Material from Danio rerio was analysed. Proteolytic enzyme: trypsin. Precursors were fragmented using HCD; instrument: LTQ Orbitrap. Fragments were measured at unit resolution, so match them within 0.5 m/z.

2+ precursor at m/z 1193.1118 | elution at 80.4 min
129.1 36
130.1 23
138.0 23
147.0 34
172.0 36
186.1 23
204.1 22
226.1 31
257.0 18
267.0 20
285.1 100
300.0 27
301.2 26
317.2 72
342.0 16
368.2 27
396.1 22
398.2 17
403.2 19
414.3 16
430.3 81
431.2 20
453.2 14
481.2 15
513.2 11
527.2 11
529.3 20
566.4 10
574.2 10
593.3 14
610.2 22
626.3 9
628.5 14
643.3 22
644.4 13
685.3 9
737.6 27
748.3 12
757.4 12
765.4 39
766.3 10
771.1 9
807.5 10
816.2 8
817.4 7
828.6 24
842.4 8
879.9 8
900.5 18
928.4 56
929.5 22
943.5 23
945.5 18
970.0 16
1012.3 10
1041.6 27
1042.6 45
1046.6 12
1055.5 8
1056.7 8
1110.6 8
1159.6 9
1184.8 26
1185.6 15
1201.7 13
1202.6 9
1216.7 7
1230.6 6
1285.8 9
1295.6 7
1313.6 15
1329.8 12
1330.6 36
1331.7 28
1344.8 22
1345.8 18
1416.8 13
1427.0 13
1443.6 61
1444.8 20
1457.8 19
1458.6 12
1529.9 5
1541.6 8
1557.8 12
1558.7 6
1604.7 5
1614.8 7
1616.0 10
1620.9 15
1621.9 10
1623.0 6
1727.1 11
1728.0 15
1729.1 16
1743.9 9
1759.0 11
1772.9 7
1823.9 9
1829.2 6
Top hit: NGLLTEHYIC(cam)EINGQNVIGLK
Estimated confidence: 98%
Close rivals: none in contention
Molecular formula: C104H169N29O33S | Precursor error: -2.8 ppm | Backbone bonds with an ion: 16 of 20
What each peak is:
- y1, 147.0
- y3, 317.2
- y4, 430.3
- y5, 529.3
- y6, 643.3
- y8, 828.6
- y10, 1055.5
- y12, 1344.8
- y13, 1457.8
- y14, 1620.9
- b2, 172.0
- b3, 285.1
- b4, 398.2
- b7, 765.4
- b8, 928.4
- b9, 1041.6
- b10, 1201.7
- b11, 1330.6
- b12, 1443.6
- b13, 1557.8
- b14, 1614.8
- y1-H2O, 129.1
- y6-NH3, 626.3
- b3-H2O, 267.0
- b5-H2O, 481.2
- b6-H2O, 610.2
- b7-NH3, 748.3
- b11-NH3, 1313.6
- a3, 257.0
- a8, 900.5
- y4+i, 431.2
- b7+i, 766.3
- b8+i, 929.5
- b10+i, 1202.6
- b11+i, 1331.7
- y12+i, 1345.8
- b12+i, 1444.8
- y13+i, 1458.6
- b13+i, 1558.7
- y14+i, 1621.9